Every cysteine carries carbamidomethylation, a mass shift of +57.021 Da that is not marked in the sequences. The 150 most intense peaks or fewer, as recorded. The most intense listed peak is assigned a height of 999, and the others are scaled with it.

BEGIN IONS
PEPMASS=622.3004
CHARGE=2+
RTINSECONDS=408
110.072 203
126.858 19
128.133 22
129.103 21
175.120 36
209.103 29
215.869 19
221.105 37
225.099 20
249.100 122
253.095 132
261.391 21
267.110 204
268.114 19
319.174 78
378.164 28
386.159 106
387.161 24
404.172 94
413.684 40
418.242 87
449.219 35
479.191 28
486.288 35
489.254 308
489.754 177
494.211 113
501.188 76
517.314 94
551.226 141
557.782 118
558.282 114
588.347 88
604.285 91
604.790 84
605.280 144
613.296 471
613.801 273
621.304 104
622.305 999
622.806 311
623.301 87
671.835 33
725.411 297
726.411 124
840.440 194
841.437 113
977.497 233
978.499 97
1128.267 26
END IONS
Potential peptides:
1. EHHDHAVVSGR: 90%
Elemental formula: C51H78N20O17
Monoisotopic mass: 1242.5854 Da
Mass error: +0.7 ppm
Intensity explained: 83%
From protein: Apoptosis-inducing factor 1, mitochondrial (AIFM1, O95831)
Residues: 453-463
Measured neutral mass: 1242.586 Da
Residues the ladder does not order: S9-G10
Fragment ions: imm. H 110.072; y1 175.120; int(HA) 209.103; int(HD-CO) 225.099; b2-H2O 249.100; int(HD) 253.095; b2 267.110; b2 13C 268.114; y3 319.174; b3-H2O 386.159; b3-H2O 13C 387.161; b3 404.172; b7 2+ 413.684; y4 418.242; y9 2+ 489.254; y9 2+ 13C 489.754; b4-H2O 501.188; y5 517.314; y10 2+ 557.782; y10 2+ 13C 558.282; y6 588.347; precursor-H2O 2+ 613.296; precursor-H2O 2+ 13C 613.801; precursor 2+ 622.305; precursor 2+ 13C 622.806; y7 725.411; y7 13C 726.411; y8 840.440; y8 13C 841.437; y9 977.497; y9 13C 978.499

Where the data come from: Sampled organism(s): Homo sapiens. The sample: method: Q Exactive, LC-MS/MS. Peptide fragmentation: HCD.